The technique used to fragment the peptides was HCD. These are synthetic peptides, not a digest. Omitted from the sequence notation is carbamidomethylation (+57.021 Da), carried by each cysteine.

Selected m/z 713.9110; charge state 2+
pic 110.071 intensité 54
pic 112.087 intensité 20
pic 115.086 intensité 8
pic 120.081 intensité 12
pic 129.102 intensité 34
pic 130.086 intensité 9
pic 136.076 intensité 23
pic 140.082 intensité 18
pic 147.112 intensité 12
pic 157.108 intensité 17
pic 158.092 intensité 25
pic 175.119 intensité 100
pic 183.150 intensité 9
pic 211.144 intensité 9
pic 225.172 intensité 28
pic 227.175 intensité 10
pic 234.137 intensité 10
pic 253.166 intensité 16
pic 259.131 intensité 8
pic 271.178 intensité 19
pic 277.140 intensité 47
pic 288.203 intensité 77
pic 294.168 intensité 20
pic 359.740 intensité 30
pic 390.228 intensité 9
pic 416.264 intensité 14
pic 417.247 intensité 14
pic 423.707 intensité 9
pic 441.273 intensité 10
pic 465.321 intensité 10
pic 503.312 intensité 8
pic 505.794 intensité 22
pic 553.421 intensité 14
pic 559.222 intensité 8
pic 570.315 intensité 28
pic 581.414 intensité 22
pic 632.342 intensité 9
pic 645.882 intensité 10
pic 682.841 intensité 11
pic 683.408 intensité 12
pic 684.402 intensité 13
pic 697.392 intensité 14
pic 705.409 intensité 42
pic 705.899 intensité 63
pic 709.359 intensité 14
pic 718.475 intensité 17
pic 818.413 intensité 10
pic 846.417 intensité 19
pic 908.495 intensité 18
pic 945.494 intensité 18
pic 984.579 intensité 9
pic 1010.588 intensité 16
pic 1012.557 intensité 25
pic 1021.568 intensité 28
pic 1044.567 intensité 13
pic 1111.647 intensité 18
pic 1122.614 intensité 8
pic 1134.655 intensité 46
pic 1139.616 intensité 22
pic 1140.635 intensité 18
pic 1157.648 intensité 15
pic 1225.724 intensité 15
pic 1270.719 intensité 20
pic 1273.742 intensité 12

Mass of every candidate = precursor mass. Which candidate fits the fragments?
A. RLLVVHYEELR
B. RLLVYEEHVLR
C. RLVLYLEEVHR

A, which is RLLVVHYEELR. How many b and y ions match? 18 for A, 8 for B and 4 for C.

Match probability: 99%
Annotated peaks: y1 175.119, y2 288.203, Imm-H 110.071, p-NH3++ 705.409, b6++ 359.740, b9++ 570.315, y1-NH3 158.092, Imm-Y 136.076, b9 1139.616, b5 581.414, b8++ 505.794, y10 1270.719, Imm-R-NH3 112.087, y6 846.417, y2-NH3 271.178, y7 945.494, y1-H2O 157.108, b6 718.475, b2-NH3 253.166, b8 1010.588, y9 1157.648, y5 709.359, y3 417.247, a5 553.421, y8 1044.567, b4-NH3 465.321, b7++ 441.273, LL internal 227.175, y6++ 423.707, b9-NH3 1122.614
Probably co-isolated: HRILYLSEQLR (2+), giving b2 294.168, y3 416.264, y5 632.342, b8 1012.557, y8 1021.568, y9 1134.655